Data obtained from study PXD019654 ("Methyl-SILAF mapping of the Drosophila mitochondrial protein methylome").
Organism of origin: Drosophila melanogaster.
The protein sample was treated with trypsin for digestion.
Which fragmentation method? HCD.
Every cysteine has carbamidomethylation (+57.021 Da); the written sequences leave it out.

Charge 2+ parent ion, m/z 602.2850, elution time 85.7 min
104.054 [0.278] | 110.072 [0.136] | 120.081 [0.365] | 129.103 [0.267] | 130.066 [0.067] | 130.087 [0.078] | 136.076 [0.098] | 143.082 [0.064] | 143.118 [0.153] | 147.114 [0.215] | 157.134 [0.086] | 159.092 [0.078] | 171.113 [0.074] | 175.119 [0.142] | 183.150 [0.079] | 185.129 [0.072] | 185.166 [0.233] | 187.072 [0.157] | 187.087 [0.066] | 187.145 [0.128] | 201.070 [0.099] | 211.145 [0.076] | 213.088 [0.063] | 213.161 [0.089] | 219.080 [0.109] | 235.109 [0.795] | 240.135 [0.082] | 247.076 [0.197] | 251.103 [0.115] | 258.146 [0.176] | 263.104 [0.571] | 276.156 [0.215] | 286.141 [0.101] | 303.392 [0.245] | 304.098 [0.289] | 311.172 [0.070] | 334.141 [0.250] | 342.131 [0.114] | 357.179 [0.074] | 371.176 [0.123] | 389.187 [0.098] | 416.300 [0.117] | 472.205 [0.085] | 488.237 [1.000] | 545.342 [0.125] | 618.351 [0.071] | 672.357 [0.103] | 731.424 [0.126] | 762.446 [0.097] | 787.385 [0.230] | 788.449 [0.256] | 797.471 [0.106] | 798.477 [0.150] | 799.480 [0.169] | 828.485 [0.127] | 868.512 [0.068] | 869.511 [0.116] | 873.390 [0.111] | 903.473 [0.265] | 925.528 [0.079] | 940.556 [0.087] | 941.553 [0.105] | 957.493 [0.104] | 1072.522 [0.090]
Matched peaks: 147.114 is y1 | 276.156 is y2 | 488.237 is y4 | 672.357 is y6 | 787.385 is y7 | 957.493 is y9 | 1072.522 is y10 | 247.076 is b2 | 304.098 is b3 | 129.103 is y1-H2O | 130.087 is y1-NH3 | 258.146 is y2-H2O | 219.080 is a2 | 286.141 is internal N[Deamidated]GL | 342.131 is internal PDE | 357.179 is internal GLDA | 104.054 is imm. M
Best candidate: MN[Deamidated]GLDAIPDEK (99%)
PTMs: deamidation on N2 | Molecular formula: C50H82N12O20S | Monoisotopic mass: 1202.5489 Da | Mass error: +5.4 ppm | Share of listed intensity explained: 34% | Precursor neutral mass: 1202.555 Da | Order not shown by the fragments: A6-I7, P8-D9